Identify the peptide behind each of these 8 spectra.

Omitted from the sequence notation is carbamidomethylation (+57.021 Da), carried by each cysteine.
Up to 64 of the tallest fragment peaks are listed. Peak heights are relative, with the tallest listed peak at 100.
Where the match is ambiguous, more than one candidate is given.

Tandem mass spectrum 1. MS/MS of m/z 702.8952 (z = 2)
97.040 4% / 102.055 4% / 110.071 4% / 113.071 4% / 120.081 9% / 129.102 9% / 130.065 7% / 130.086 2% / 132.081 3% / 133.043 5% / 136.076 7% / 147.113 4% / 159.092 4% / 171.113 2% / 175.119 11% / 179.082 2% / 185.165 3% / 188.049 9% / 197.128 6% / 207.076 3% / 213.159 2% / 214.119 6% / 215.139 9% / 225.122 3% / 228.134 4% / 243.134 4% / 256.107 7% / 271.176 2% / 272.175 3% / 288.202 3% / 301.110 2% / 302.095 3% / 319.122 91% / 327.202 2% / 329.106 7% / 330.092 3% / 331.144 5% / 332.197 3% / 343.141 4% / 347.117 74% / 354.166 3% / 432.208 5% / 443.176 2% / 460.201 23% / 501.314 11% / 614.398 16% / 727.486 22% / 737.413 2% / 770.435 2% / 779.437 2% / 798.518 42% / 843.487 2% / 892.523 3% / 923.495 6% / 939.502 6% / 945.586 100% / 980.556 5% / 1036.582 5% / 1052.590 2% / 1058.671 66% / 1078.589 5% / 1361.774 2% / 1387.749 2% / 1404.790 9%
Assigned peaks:
| m/z | ion |
|---|---|
| 120.081 | imm. F |
| 133.043 | a1 |
| 159.092 | imm. W |
| 175.119 | y1 |
| 185.165 | int VI-CO |
| 213.159 | int VI |
| 214.119 | int NV |
| 228.134 | int LN |
| 271.176 | y2-NH3 |
| 288.202 | y2 |
| 319.122 | a2 |
| 327.202 | int LNV |
| 329.106 | b2-H2O |
| 332.197 | int IFA |
| 347.117 | b2 |
| 432.208 | a3 |
| 460.201 | b3 |
| 501.314 | y4 |
| 614.398 | y5 |
| 727.486 | y6 |
| 798.518 | y7 |
| 945.586 | y8 |
| 1058.671 | y9 |
Rank 1: CWIFALLNVIR 0.99
Chemical formula: C67H105N17O14S
Residues the ladder does not order: C1-W2, N8-V9

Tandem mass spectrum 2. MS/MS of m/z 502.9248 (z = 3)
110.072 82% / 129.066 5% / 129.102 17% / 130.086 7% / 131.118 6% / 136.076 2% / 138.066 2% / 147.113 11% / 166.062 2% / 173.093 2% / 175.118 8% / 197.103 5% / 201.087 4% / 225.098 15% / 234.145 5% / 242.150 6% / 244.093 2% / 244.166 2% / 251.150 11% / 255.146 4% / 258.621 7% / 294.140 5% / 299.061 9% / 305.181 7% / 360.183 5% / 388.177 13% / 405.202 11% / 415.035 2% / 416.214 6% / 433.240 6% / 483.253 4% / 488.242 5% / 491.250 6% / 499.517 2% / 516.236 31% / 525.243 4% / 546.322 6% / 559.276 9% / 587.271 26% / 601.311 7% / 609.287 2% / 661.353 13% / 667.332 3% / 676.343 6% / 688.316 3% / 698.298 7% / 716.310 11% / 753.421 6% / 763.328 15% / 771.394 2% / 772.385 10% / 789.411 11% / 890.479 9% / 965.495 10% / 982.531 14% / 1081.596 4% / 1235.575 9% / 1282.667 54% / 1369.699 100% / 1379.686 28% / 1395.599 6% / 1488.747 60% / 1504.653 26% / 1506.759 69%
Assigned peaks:
| m/z | ion |
|---|---|
| 110.072 | imm. H |
| 175.118 | y1 |
| 197.103 | a2 |
| 225.098 | b2 |
| 255.146 | y2-NH3 |
| 483.253 | y9-NH3++ |
| 525.243 | b5 |
| 601.311 | y5 |
| 609.287 | b12-H2O++ |
| 676.343 | y13-H2O++ |
| 965.495 | y9-NH3 |
| 982.531 | y9 |
| 1081.596 | y10 |
| 1282.667 | y12 |
| 1369.699 | y13 |
| 1506.759 | parent |
Rank 1: HSSNVPAGRPMTPR 0.99
Chemical formula: C62H103N23O19S
Residues the ladder does not order: S3-N4, P6-R9, P10-P13

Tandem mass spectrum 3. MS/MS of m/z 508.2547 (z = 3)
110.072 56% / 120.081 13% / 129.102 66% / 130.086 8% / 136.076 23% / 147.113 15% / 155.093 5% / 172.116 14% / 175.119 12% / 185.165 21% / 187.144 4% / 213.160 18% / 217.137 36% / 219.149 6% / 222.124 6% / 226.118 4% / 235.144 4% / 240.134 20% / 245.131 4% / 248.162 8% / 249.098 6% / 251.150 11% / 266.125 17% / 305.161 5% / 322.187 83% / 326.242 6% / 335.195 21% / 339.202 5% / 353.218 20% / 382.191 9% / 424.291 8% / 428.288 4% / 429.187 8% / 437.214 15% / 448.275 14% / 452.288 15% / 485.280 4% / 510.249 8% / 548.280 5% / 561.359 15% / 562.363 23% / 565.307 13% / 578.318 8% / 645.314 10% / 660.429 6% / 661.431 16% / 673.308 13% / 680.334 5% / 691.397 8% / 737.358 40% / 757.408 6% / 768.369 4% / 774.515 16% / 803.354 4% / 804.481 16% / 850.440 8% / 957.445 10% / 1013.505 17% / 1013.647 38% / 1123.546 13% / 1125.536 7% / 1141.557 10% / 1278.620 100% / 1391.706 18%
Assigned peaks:
| m/z | ion |
|---|---|
| 110.072 | imm. H |
| 120.081 | imm. F |
| 136.076 | imm. Y |
| 175.119 | y1 |
| 217.137 | a2 |
| 245.131 | b2 |
| 251.150 | int LH |
| 266.125 | int HQ |
| 305.161 | y2-NH3 |
| 322.187 | y2 |
| 382.191 | b3 |
| 429.187 | int HQY |
| 437.214 | y3 |
| 510.249 | b4 |
| 548.280 | y4-NH3 |
| 565.307 | y4 |
| 645.314 | a5 |
| 673.308 | b5 |
| 680.334 | y5 |
| 737.358 | y6 |
| 850.440 | y7 |
| 1013.505 | y8 |
| 1123.546 | y9-H2O |
| 1141.557 | y9 |
| 1278.620 | y10 |
| 1391.706 | y11 |
Rank 1: MLHQYIGDKDFR 0.99
Chemical formula: C68H103N19O19S
Residues the ladder does not order: none

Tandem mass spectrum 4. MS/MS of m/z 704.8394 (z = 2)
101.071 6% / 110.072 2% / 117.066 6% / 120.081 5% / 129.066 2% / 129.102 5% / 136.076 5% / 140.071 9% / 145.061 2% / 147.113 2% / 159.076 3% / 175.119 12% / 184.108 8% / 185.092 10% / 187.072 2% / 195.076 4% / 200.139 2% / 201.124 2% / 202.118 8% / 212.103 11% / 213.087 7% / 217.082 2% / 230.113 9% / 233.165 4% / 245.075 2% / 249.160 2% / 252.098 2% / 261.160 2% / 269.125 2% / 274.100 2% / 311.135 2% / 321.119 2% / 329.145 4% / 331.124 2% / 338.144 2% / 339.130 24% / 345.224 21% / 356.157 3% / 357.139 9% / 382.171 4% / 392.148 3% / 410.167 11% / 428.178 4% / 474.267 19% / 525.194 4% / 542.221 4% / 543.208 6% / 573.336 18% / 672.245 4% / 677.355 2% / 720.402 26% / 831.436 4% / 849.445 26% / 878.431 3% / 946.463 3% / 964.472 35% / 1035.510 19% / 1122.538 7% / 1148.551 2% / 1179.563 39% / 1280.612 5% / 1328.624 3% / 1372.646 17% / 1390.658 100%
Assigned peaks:
| m/z | ion |
|---|---|
| 101.071 | a1 |
| 117.066 | int GS-CO |
| 120.081 | imm. F |
| 145.061 | int GS |
| 159.076 | int TG |
| 175.119 | y1 |
| 187.072 | int AD |
| 202.118 | a2 |
| 212.103 | b2-H2O |
| 213.087 | b2-NH3 |
| 217.082 | int DE-CO |
| 230.113 | b2 |
| 245.075 | int DE |
| 269.125 | b3-H2O |
| 331.124 | int GSAD |
| 345.224 | y3 |
| 356.157 | b4-H2O |
| 357.139 | b4-NH3 |
| 428.178 | b5-NH3 |
| 474.267 | y4 |
| 542.221 | b6-H2O |
| 543.208 | b6-NH3 |
| 573.336 | y5 |
| 672.245 | b7-NH3 |
| 720.402 | y6 |
| 831.436 | y7-H2O |
| 849.445 | y7 |
| 946.463 | y8-H2O |
| 964.472 | y8 |
| 1035.510 | y9 |
| 1122.538 | y10 |
| 1179.563 | y11 |
| 1280.612 | y12 |
Rank 1: QTGSADEFVEGLR 0.99
Chemical formula: C59H93N17O23
Residues the ladder does not order: G11-L12

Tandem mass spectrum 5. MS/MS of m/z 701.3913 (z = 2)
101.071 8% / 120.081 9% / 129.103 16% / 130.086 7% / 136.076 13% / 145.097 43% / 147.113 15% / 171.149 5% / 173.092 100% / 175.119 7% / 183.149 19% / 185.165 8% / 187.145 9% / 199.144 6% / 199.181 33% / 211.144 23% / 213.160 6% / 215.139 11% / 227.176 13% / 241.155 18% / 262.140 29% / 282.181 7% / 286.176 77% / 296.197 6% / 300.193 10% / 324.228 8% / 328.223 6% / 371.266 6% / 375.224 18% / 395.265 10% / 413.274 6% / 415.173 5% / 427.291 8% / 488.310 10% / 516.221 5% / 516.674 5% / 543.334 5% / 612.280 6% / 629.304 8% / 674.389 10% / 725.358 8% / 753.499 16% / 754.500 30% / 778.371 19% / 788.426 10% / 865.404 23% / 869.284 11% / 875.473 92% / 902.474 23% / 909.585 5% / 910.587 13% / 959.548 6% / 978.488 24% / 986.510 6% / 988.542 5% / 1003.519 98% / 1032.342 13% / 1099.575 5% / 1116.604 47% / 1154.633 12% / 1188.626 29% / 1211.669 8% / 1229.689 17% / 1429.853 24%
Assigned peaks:
| m/z | ion |
|---|---|
| 129.103 | y1-H2O |
| 130.086 | y1-NH3 |
| 145.097 | a2 |
| 147.113 | y1 |
| 173.092 | b2 |
| 187.145 | int IT-CO |
| 199.181 | int LI-CO |
| 215.139 | int IT |
| 227.176 | int LI |
| 262.140 | y2 |
| 286.176 | b3 |
| 328.223 | int LIT |
| 375.224 | y3 |
| 415.173 | int NNW |
| 488.310 | y4 |
| 516.221 | int TNNW |
| 674.389 | y5 |
| 788.426 | y6 |
| 902.474 | y7 |
| 1003.519 | y8 |
| 1099.575 | y9-NH3 |
| 1116.604 | y9 |
| 1211.669 | y10-H2O |
| 1229.689 | y10 |
Rank 1: TALITNNWLIDK 0.99
Chemical formula: C64H104N16O19
Residues the ladder does not order: T1-A2

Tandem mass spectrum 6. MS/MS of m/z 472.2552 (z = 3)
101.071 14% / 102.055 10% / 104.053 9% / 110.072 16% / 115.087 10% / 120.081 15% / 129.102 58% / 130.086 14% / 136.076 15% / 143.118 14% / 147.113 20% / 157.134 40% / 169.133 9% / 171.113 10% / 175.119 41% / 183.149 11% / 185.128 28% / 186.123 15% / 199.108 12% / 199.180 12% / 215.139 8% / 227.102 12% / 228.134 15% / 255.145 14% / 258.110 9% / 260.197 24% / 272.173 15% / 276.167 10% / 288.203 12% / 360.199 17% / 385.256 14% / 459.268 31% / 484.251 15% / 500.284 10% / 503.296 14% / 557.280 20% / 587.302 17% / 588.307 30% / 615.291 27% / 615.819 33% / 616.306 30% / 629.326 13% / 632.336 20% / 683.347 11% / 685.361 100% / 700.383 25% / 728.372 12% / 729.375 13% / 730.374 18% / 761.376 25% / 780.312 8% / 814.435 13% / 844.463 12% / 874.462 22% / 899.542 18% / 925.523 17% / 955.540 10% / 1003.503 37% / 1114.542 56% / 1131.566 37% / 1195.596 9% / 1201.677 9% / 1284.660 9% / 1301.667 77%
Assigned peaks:
| m/z | ion |
|---|---|
| 101.071 | imm. Q |
| 102.055 | imm. E |
| 129.102 | y1-H2O |
| 130.086 | y1-NH3 |
| 147.113 | y1 |
| 157.134 | a2 |
| 185.128 | b2 |
| 503.296 | y4 |
| 557.280 | y9-H2O++ |
| 615.819 | y10++ |
| 632.336 | y5 |
| 761.376 | y6 |
| 874.462 | y7 |
| 1003.503 | y8 |
| 1114.542 | y9-NH3 |
| 1131.566 | y9 |
| 1301.667 | y11 |
Rank 1: IAVQELEEAREK 0.99
Chemical formula: C60H103N17O22
Residues the ladder does not order: A9-E11

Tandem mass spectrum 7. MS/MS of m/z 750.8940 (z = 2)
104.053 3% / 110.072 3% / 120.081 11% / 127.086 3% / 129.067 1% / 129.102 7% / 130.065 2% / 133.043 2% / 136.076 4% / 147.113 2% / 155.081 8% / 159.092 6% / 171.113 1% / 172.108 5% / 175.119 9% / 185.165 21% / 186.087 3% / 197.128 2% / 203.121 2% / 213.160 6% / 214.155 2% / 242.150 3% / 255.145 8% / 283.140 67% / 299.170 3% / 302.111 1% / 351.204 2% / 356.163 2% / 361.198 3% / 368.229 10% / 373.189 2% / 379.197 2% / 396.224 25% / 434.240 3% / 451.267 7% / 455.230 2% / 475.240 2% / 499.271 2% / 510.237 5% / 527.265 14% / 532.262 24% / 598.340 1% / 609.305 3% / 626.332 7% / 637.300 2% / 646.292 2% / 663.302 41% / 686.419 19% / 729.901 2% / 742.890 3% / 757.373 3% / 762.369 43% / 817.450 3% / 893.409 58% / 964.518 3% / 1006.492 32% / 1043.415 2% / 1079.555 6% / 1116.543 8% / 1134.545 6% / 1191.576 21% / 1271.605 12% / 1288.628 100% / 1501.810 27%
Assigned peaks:
| m/z | ion |
|---|---|
| 104.053 | imm. M |
| 127.086 | int PG-CO |
| 155.081 | int PG |
| 159.092 | imm. W |
| 175.119 | y1 |
| 185.165 | a2 |
| 186.087 | int GQ |
| 197.128 | int VP |
| 213.160 | b2 |
| 214.155 | int QL-CO |
| 242.150 | int QL |
| 283.140 | int PGQ |
| 299.170 | int GQL |
| 361.198 | y2 |
| 373.189 | int QLM |
| 396.224 | int PGQL |
| 475.240 | y3 |
| 527.265 | int PGQLM |
| 532.262 | y4 |
| 626.332 | int PGQLMV |
| 663.302 | y5 |
| 762.369 | y6 |
| 893.409 | y7 |
| 1006.492 | y8 |
| 1134.545 | y9 |
| 1191.576 | y10 |
| 1271.605 | y11-NH3 |
| 1288.628 | y11 |
Rank 1: LVPGQLMVMGNWR 0.99
Chemical formula: C67H109N19O16S2
Residues the ladder does not order: L1-V2

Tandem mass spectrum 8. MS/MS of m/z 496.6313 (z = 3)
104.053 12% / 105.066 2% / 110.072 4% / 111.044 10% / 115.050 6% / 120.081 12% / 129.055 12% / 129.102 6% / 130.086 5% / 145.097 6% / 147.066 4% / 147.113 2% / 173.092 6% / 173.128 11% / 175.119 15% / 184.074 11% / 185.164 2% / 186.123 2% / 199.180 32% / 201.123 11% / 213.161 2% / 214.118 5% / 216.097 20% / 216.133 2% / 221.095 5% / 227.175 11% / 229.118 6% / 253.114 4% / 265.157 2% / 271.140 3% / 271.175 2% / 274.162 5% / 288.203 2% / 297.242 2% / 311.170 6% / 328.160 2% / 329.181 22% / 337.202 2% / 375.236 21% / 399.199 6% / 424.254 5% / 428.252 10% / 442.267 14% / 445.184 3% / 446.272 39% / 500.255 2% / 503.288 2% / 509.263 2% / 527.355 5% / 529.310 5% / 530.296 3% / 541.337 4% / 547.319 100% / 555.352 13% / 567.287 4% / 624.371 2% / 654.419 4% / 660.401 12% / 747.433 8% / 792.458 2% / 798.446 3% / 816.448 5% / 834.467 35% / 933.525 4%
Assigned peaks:
| m/z | ion |
|---|---|
| 145.097 | int TA-CO |
| 173.092 | int TA |
| 173.128 | int IS-CO |
| 175.119 | y1 |
| 185.164 | int LV-CO |
| 199.180 | a2 |
| 201.123 | int IS |
| 213.161 | int LV |
| 216.097 | int SQ |
| 227.175 | b2 |
| 265.157 | y5-H2O++ |
| 271.175 | y2-NH3 |
| 274.162 | y5++ |
| 288.203 | y2 |
| 311.170 | int ISQ-H2O |
| 329.181 | int ISQ |
| 375.236 | y3 |
| 424.254 | b4-H2O |
| 428.252 | int SQLV |
| 442.267 | b4 |
| 446.272 | y4 |
| 527.355 | a5 |
| 529.310 | y5-H2O |
| 530.296 | y5-NH3 |
| 547.319 | y5 |
| 555.352 | b5 |
| 654.419 | b6 |
| 660.401 | y6 |
| 747.433 | y7 |
| 816.448 | y8-H2O |
| 834.467 | y8 |
| 933.525 | y9 |
Rank 1: LISQLVSSITASLR 0.99
Chemical formula: C65H118N18O21
Residues the ladder does not order: S3-Q4

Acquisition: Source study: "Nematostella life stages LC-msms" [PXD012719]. This one is from Nematostella vectensis. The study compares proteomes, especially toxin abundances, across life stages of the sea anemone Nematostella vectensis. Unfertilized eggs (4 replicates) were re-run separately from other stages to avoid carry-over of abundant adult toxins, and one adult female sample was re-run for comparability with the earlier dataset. Digested with trypsin. The mass spectrometer used for acquisition was Q Exactive. Charge deconvolution was applied to those fragments whose charge was readable.